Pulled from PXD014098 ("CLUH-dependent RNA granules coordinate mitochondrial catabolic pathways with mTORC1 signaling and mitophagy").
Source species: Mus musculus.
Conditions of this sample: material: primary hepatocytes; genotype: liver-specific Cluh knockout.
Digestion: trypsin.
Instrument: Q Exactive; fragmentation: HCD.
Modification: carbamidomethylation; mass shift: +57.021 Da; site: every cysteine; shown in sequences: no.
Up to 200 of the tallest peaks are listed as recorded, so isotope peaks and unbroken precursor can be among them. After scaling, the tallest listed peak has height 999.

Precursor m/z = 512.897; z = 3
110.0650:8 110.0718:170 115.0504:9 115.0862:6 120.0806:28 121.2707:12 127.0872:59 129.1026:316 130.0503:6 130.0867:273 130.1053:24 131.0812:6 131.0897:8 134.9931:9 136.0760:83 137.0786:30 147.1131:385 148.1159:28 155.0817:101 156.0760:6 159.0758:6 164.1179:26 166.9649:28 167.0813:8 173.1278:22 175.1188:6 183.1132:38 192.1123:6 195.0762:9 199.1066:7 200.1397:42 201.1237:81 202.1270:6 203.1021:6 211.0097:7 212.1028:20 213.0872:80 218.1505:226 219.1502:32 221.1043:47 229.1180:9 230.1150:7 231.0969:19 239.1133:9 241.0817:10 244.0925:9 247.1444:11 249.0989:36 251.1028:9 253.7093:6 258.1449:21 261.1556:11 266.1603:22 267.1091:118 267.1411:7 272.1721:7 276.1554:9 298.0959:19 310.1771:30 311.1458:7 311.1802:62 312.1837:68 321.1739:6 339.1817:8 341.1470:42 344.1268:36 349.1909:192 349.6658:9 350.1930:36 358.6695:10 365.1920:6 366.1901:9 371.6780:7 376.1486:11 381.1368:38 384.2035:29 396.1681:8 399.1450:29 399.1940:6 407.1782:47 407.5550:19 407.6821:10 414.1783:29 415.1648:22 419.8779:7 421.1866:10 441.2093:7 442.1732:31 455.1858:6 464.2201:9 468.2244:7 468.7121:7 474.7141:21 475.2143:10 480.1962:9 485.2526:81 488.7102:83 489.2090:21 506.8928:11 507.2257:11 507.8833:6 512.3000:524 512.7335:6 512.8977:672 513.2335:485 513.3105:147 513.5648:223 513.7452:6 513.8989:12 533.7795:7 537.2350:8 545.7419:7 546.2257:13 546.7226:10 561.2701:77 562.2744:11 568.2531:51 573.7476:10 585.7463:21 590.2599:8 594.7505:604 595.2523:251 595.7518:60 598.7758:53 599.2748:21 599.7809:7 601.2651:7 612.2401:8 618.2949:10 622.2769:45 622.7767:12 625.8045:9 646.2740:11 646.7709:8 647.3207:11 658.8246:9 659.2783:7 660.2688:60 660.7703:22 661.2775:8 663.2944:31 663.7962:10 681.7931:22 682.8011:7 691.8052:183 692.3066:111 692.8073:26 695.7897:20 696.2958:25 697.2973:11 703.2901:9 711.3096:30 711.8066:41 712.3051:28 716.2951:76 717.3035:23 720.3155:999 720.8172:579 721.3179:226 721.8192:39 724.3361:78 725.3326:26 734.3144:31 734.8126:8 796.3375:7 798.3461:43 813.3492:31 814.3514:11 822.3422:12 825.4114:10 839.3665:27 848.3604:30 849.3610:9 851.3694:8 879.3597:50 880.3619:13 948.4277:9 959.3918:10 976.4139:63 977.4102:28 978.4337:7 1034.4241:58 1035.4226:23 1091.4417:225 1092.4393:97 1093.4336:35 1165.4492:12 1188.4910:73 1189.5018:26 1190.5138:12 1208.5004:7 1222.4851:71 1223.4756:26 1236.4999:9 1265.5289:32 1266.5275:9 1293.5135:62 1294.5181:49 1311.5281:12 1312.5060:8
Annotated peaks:
- 115.05: internal GG
- 127.09: a2
- 129.10: y1-H2O
- 130.09: y1-NH3
- 130.11: y1-H2O isotope
- 131.09: y1-NH3 isotope
- 136.08: imm. Y
- 147.11: y1
- 148.12: y1 isotope
- 155.08: b2
- 200.14: y2-H2O
- 201.12: y2-NH3
- 202.13: y2-NH3 isotope
- 212.10: b3
- 213.09: internal PD
- 218.15: y2
- 244.09: internal EN
- 341.15: b4
- 344.13: internal PDM
- 349.19: y3
- 349.67: b7++
- 350.19: y3 isotope
- 376.15: internal DYP
- 407.18: b8++
- 407.68: b8++ isotope
- 415.16: internal PDMA
- 455.19: b5
- 464.22: y4
- 480.20: b9-NH3++
- 488.71: b9++
- 489.21: b9++ isotope
- 506.89: parent-H2O+++
- 507.23: parent-H2O+++ isotope
- 512.90: parent+++
- 513.23: parent+++ isotope
- 513.56: parent+++ 2nd isotope
- 513.90: parent+++ 3rd isotope
- 537.24: b10++
- 561.27: y5
- 562.27: y5 isotope
- 585.75: b11-H2O++
- 590.26: y10-NH3++
- 594.75: b11++
- 595.25: b11++ isotope
- 595.75: b11++ 2nd isotope
- 598.78: y10++
- 599.27: y10++ isotope
- 599.78: y10++ 2nd isotope
- 660.27: b12++
- 660.77: b12++ isotope
- 661.28: b12++ 2nd isotope
- 663.29: y11++
- 663.80: y11++ isotope
- 691.81: y12++
- 692.31: y12++ isotope
- 692.81: y12++ 2nd isotope
- 695.79: b13++
- 696.30: b13++ isotope
- 711.31: y13-H2O++
- 711.81: y13-NH3++
- 712.31: y13-NH3++ isotope
- 720.32: y13++
- 720.82: y13++ isotope
- 721.32: y13++ 2nd isotope
- 721.82: y13++ 3rd isotope
- 724.34: y6
- 813.35: b8
- 814.35: b8 isotope
- 822.34: y7-NH3
- 839.37: y7
- 959.39: b9-NH3
- 976.41: b9
- 977.41: b9 isotope
- 978.43: y8-NH3
- 1188.49: b11
- 1189.50: b11 isotope
- 1190.51: b11 2nd isotope
Top candidate: PGGENSRDYPDMAK (prob. 0.99)
Calculated monoisotopic mass: 1535.6675 Da
Cleavages seen: 12 of 13
Source protein: Sterol carrier protein 2 (Scp2, P32020)
Protein's organism: Mus musculus
Precursor neutral mass: 1535.669 Da
Order taken from the database: S6-R7